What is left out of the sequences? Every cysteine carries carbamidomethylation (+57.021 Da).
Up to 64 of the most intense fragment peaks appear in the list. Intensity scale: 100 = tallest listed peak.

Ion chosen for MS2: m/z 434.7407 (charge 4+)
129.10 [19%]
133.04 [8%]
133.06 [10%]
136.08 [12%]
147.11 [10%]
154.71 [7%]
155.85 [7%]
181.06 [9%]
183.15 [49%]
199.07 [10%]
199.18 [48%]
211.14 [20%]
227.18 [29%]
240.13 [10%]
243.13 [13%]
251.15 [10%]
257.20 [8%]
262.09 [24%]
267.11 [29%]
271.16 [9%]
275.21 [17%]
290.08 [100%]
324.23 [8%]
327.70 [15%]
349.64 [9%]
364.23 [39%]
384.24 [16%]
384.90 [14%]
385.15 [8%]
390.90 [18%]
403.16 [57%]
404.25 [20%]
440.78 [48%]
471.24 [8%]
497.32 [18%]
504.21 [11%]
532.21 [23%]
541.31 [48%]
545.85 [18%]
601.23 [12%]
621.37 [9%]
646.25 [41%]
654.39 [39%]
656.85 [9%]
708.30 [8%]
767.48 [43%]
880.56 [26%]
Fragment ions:
y1 +K: 147.11
y2 +K: 275.21
y3 +E: 404.25
y4 +H: 541.31
y4^2: 271.16
y5 +I: 654.39
y5^2: 327.70
y6 +L: 767.48
y6^2: 384.24
y7 +I: 880.56
y7^2: 440.78
y8^2 +I: 497.32
y9^2 +P: 545.85
y9^3: 364.23
b2 +CE: 290.08
b3 +L: 403.16
b4 +E: 532.21
b5 +N: 646.25
y1-H2O: 129.10
y2-H2O: 257.20
b3-H2O: 385.15
a1: 133.04
a2: 262.09
a4: 504.21
PI-CO internal: 183.15
II-CO internal: 199.18
PI internal: 211.14
II internal: 227.18
EL internal: 243.13
IH internal: 251.15
HE internal: 267.11
PII internal: 324.23
Top candidate: CELENPIILIHEKK
Match confidence: secure, 99%
PTMs: only the fixed ones
Formula: C77H130N20O23S
Monoisotopic mass: 1734.9338 Da
Bond coverage: 12 of 13

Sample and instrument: Source species: Brassica oleracea var. botrytis. The data come from Q Exactive.